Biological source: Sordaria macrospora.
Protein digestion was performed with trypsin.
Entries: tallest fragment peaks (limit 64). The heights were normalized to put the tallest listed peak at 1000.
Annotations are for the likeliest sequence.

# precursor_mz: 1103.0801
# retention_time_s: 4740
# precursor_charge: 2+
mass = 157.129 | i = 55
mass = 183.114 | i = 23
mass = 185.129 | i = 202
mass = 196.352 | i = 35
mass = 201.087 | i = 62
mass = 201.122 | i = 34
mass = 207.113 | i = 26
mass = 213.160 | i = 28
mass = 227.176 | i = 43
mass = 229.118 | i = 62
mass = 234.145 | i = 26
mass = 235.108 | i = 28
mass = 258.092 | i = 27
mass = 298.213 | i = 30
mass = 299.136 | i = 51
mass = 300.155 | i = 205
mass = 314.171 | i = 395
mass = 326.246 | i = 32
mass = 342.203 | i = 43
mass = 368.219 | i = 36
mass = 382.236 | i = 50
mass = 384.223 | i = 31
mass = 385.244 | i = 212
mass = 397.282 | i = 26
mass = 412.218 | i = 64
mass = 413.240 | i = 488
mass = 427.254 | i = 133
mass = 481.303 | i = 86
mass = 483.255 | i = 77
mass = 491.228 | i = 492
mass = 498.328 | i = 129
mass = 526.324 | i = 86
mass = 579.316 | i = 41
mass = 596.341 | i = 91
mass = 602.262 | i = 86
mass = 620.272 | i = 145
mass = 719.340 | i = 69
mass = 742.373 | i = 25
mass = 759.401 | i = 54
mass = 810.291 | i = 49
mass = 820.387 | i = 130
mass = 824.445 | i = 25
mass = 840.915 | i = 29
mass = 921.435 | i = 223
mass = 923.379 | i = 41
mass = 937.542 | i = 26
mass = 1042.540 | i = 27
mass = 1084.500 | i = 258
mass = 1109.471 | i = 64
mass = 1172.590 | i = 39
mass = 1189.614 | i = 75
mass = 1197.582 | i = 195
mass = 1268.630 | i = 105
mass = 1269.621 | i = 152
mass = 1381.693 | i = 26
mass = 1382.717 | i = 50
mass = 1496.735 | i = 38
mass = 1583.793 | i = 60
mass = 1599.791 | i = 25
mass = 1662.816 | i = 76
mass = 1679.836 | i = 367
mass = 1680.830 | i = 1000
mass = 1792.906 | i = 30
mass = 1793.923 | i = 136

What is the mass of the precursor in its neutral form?
Applying (m/z − 1.00728) × 2 yields 2204.146 Da.

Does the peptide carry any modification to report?
Yes, it is modified: carbamidomethylation on C18.

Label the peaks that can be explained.
y2 +SK (234.145), y4 +PC(+57.02) (491.228), y5 +E (620.272), y6 +V (719.340), y7 +T (820.387), y8 +T (921.435), y9 +Y (1084.500), y10 +L (1197.582), y11 +A (1268.630), y12 +L (1381.693), y15 +PSN (1679.836), y16 +L (1792.906), b2 +LA (185.129), b3 +E (314.171), b4 +V (413.240), b5 +L (526.324), b8 +PSN (824.445), b9 +L (937.542), y5-H2O (602.262), y15-NH3 (1662.816), a4 (385.244), a5 (498.328), internal TV-H2O (183.114), internal AE (201.087), internal TV (201.122), internal VL (213.160), internal EV (229.118), internal PC(+57.02) (258.092), internal LAL (298.213), internal PSN (299.136), internal AEV (300.155), internal EVL (342.203), internal LPSN (412.218), internal PSNLA (483.255), internal PSNLAL (596.341)

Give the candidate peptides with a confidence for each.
{"LAEVLPSNLALYTTVEPC(+57.02)SK": "99%"}

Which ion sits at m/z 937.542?
m/z 937.542, ion b9, the first 9 residues (LAEVLPSNL), charge 1+.

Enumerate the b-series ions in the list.
b2, b3, b4, b5, b8 and b9.